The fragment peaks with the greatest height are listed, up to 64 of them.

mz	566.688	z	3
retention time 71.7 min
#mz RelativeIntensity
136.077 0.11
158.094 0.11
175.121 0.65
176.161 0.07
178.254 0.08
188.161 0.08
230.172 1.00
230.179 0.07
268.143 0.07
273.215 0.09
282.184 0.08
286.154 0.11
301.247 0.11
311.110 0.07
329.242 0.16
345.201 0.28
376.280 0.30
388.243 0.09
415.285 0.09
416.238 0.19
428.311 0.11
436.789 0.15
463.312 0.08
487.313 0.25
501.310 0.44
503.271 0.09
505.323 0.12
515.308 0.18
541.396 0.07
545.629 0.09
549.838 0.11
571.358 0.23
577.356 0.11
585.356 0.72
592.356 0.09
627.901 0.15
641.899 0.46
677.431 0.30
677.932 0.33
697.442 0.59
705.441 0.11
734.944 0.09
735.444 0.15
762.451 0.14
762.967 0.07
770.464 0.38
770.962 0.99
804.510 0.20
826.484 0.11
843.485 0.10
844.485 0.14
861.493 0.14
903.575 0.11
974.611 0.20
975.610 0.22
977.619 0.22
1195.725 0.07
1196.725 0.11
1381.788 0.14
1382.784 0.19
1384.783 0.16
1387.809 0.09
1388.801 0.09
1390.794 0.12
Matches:
- (tmt)-DAVK(tmt)EPALLQR, probability 99%
Modifications: a TMT 6/10/11-plex tag on the N-terminus and a TMT 6/10/11-plex tag on K4; Molecular formula: C70[13C]8H134N18[15N]2O21; Calculated mass: 1697.0241 Da; Share of listed intensity explained: 48%; Backbone bonds with an ion: 9 of 10; Neutral mass: 1697.042 Da
Peak identities:
158.094 → y1-17
175.121 → y1
230.172 → whole tag
282.184 → int(PAL)
286.154 → y2-17
345.201 → b1
388.243 → a2
416.238 → b2
436.789 → b4^2
487.313 → a3
501.310 → b5^2
515.308 → b3
549.838 → b6^2
585.356 → b7^2
641.899 → b8^2
677.431 → y10^2
677.932 → y10^2 iso1
697.442 → y6
826.484 → y7

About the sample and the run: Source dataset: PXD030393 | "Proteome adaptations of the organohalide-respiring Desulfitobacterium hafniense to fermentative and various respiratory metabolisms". Organism(s): Desulfitobacterium hafniense DCB-2. Sample conditions: strain: DCB-2; material: cells; extract: OFF-Gel peptide fraction; fraction: 07. Digestion enzyme: trypsin. Recorded with HCD fragmentation (instrument: Orbitrap Fusion Lumos).